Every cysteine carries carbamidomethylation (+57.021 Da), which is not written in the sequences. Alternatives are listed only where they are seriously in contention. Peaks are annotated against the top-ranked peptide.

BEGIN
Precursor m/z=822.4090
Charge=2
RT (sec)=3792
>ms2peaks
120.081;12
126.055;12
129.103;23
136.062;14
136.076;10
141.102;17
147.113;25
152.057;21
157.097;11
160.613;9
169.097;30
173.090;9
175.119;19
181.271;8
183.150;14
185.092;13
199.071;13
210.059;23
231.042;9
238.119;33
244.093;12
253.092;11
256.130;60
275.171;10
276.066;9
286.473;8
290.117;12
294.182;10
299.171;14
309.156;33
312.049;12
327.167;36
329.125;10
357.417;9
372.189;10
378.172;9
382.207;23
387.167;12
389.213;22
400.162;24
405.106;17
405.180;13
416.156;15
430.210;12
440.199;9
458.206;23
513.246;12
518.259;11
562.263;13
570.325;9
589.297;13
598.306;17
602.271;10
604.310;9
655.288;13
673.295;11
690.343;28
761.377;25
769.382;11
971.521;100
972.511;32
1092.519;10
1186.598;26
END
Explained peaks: 147.11 y1 +K | 275.17 y2 +Q | 389.21 y3 +N | 518.26 y4 +E | 589.30 y5 +A | 690.34 y6 +T | 761.38 y7 +A | 971.52 y9 +PI | 1186.60 y11 +SQ | 169.10 b2 +AP | 256.13 b3 +S | 327.17 b4 +A | 458.21 b5 +M | 673.30 b7 +SQ | 129.10 y1-H2O | 372.19 y3-NH3 | 238.12 b3-H2O | 309.16 b4-H2O | 440.20 b5-H2O | 655.29 b7-H2O | 141.10 a2 | 299.17 a4 | 430.21 a5 | 157.10 int. PS-CO | 185.09 int. PS | 244.09 int. EN | 290.12 int. SAM | 387.17 int. PSAM
First choice: APSAMSQPIATAENQK 99%
Precursor error: +3.0 ppm
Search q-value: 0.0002
Protein match: Moesin/ezrin/radixin homolog 1 (frm-1, G5EEG8)
Location: 355-370
Taxon: Caenorhabditis elegans

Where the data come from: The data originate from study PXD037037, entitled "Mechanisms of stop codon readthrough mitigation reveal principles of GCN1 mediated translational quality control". Organisms in this study: Caenorhabditis elegans and Homo sapiens. Protein cleavage by trypsin. Setup: Q Exactive HF, HCD.